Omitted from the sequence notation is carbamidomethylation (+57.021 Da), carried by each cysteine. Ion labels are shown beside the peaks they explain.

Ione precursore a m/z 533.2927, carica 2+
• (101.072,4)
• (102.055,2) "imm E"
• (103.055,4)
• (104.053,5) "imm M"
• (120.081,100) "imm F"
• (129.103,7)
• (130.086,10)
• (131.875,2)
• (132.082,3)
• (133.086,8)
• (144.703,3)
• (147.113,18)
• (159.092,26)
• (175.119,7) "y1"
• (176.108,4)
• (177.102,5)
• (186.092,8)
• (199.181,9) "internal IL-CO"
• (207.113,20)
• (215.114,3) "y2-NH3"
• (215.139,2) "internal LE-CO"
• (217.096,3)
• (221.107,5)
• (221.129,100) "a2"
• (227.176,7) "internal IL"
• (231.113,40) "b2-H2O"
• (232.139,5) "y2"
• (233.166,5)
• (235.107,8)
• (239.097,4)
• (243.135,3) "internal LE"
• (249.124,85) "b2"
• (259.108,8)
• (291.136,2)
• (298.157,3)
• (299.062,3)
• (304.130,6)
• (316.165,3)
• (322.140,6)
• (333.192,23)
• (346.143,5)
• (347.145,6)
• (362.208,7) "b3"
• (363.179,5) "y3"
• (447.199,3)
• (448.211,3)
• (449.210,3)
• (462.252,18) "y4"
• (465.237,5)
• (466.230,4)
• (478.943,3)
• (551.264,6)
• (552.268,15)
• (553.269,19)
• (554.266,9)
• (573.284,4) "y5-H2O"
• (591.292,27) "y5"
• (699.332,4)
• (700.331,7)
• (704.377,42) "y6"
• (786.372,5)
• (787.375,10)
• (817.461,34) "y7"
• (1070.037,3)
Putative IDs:
  TFILEVMGR - near certain, 99%
Modified residues: none
Chemical formula: C48H80N12O13S
Precursor error: +1.9 ppm
Cleavages seen: 7 of 8
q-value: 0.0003
Order not shown by the fragments: T1-F2

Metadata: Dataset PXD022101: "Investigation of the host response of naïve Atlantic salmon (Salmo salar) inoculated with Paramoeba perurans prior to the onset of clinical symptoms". Sample from Salmo salar. enzyme=trypsin. Precursors were fragmented using HCD; instrument: Q Exactive.